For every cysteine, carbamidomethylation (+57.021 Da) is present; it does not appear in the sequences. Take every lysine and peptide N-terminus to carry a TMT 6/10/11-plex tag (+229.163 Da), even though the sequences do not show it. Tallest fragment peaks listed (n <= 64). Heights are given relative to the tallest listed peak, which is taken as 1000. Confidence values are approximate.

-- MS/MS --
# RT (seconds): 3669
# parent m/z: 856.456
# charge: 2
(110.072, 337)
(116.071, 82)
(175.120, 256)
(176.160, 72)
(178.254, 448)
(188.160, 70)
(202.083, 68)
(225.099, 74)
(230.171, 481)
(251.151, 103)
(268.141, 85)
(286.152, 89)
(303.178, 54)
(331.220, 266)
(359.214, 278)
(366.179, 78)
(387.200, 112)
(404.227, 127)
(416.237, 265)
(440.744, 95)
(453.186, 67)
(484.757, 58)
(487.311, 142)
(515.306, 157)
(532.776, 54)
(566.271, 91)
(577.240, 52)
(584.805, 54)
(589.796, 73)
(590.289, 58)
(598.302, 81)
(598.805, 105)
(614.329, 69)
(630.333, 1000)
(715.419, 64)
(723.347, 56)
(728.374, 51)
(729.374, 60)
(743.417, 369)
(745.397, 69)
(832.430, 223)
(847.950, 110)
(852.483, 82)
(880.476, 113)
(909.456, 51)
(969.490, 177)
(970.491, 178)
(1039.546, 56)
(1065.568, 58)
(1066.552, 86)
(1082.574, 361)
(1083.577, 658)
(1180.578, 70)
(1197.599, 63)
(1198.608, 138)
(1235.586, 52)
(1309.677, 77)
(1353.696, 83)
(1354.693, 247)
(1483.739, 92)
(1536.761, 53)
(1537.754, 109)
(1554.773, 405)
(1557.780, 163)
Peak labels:
- Imm-H, 110.07
- y1, 175.12
- int(SN), 202.08
- int(HS), 225.10
- tag ion, 230.17
- int(LH), 251.15
- y2-NH3, 286.15
- y2, 303.18
- a1, 331.22
- b1, 359.21
- int(DLH), 366.18
- y3-NH3, 387.20
- y3, 404.23
- b2, 416.24
- b6++, 440.74
- int(HSNN), 453.19
- a3, 487.31
- b3, 515.31
- b9++, 598.30
- b9++ isotope, 598.81
- y5-NH3, 614.33
- b4, 630.33
- a5, 715.42
- y6-NH3, 728.37
- b5, 743.42
- y6, 745.40
- y7, 832.43
- a6, 852.48
- b6, 880.48
- y8, 969.49
- y8 isotope, 970.49
- y9, 1082.57
- y10-NH3, 1180.58
- y10, 1197.60
- y12, 1353.70
Candidate peptides: {"EGVDLHSNNLTQR": "99%"}
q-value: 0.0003 | Precursor neutral mass: 1710.897 Da | Order taken from the database: none

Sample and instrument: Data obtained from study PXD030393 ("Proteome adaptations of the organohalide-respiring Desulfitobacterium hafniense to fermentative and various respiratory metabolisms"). The sample was taken from Desulfitobacterium hafniense DCB-2. Conditions of this sample: strain: DCB-2; material: cells; extract: OFF-Gel peptide fraction; fraction: 05. Digestion was done with trypsin. Spectra from Orbitrap Fusion Lumos, fragmentation method HCD.